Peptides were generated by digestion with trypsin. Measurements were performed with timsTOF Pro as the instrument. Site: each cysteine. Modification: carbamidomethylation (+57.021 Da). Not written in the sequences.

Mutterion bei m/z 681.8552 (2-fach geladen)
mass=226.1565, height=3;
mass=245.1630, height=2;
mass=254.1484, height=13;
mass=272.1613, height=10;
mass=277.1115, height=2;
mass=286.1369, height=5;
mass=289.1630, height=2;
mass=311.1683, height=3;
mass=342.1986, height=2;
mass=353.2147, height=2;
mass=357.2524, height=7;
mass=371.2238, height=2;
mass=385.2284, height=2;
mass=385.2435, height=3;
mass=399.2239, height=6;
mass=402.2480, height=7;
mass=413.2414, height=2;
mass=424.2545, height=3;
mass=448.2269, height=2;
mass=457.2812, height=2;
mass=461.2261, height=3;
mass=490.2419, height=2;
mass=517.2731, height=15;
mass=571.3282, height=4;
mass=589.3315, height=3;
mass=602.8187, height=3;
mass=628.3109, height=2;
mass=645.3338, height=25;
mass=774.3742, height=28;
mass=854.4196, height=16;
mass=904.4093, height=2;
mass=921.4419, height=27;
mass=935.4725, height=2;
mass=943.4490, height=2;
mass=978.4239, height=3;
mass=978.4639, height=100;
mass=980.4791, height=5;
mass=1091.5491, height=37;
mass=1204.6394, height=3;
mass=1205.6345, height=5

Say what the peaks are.
y2 +NR 289.16
y3 +L 402.25
y4 +D 517.27
y5 +Q 645.33
y6 +E 774.37
y7 +F 921.44
y7(2+) 461.23
y8 +G 978.46
y9 +L 1091.55
y10 +L 1204.64
y10(2+) 602.82
b3 +ASL 272.16
b4 +L 385.24
b6 +GF 589.33
y5-17 628.31
y7-17 904.41
b3-18 254.15
b5-18 424.25
b6-18 571.33
b9-18 943.45
a4 357.25

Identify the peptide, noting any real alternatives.
ASLLGFEQDLNR (prob. 99%)

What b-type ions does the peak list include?
b3, b4 and b6.

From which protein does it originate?
3-hydroxyisobutyryl-CoA hydrolase (CCNA_01414, A0A0H3C7V7), residues 219 to 230.

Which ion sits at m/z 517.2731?
Peak at m/z 517.2731, assigned y4: the last 4 residues (DLNR), charge 1+.